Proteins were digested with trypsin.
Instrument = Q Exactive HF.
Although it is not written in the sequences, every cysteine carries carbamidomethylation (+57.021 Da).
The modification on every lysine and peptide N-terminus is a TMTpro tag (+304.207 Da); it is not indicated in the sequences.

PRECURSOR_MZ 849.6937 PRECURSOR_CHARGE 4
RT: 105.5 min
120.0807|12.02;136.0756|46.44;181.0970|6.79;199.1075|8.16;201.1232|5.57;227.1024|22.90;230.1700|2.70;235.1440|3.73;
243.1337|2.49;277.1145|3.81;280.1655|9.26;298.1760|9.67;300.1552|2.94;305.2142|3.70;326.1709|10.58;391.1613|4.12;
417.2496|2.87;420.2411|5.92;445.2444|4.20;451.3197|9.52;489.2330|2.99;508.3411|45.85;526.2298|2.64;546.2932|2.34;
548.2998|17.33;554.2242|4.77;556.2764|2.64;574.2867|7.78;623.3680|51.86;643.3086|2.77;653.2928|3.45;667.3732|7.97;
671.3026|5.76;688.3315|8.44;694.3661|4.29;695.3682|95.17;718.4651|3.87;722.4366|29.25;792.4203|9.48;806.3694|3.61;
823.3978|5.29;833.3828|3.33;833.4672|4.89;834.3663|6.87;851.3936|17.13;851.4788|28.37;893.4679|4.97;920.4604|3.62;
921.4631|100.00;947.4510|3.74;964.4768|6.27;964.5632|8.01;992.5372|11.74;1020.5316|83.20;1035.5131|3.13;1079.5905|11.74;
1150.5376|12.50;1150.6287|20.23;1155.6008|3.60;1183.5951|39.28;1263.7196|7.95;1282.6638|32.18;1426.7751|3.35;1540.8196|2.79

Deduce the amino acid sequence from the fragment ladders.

For the precursor at m/z 849.6937 in charge state 4+, the neutral mass is 3394.746 Da.

y ladder, read from the C-terminal end, beginning with water plus a proton (19.018):
y1 451.3197: +432.3019 = K(+304.21)
y2 508.3411: +57.0214 = G
y3 623.3680: +115.0269 = D
y4 722.4366: +99.0686 = V
y5 851.4788: +129.0422 = E
y6 964.5632: +113.0844 = L/I
y7 1079.5905: +115.0273 = D
y8 1150.6287: +71.0382 = A
y9 1263.7196: +113.0909 = L/I
y10 1426.7751: +163.0555 = Y
y11 1540.8196: +114.0445 = N
Interval from the last y ion to the full peptide (MH+): 1854.93 = a stretch that the mass alone does not identify

b series | from N-terminus | start H+ (1.007):
b1 420.2411: +419.2338 = D with the terminal +304.21
b2 548.2998: +128.0587 = Q
b3 695.3682: +147.0684 = F
b4 792.4203: +97.0521 = P
b5 921.4631: +129.0428 = E
b6 1020.5316: +99.0685 = V
b7 1183.5951: +163.0635 = Y
b8 1282.6638: +99.0687 = V

Between the cleavages of b 1282.6638 and y 1540.8196, by the precursor mass: 573.28 = a stretch that the mass alone does not identify

The steps fix DQFPEVYV<573.28>NYLADLEVDGK, where a mass stands for residues that they leave open. Mass does not tell L from I, so L stands for either.

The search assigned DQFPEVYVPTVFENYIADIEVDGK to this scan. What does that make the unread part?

573.28 Da is PTVFE, whose residues add up to 573.280.
Calculated mass 3394.747 Da; observed 3394.746 Da.

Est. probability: 0.99
Peak annotations:
y1: 451.3197
y2: 508.3411
y3: 623.3680
y4: 722.4366
y5: 851.4788
y6: 964.5632
y7: 1079.5905
y8: 1150.6287
y9: 1263.7196
y10: 1426.7751
y11: 1540.8196
b1: 420.2411
b2: 548.2998
b3: 695.3682
b4: 792.4203
b5: 921.4631
b6: 1020.5316
b7: 1183.5951
b8: 1282.6638
y5-18: 833.4672
a3: 667.3732
a5: 893.4679
a6: 992.5372
a7: 1155.6008
int. PT-18: 181.0970
int. PT: 199.1075
int. TV: 201.1232
int. PE: 227.1024
int. IE: 243.1337
int. VPT-18: 280.1655
int. VPT: 298.1760
int. IAD: 300.1552
int. PEV: 326.1709
int. FEN: 391.1613
int. PTVF: 445.2444
int. PEVY: 489.2330
int. FENY: 554.2242
int. PTVFE: 574.2867
int. PTVFEN: 688.3315
imm. F: 120.0807
imm. Y: 136.0756
whole tag: 305.2142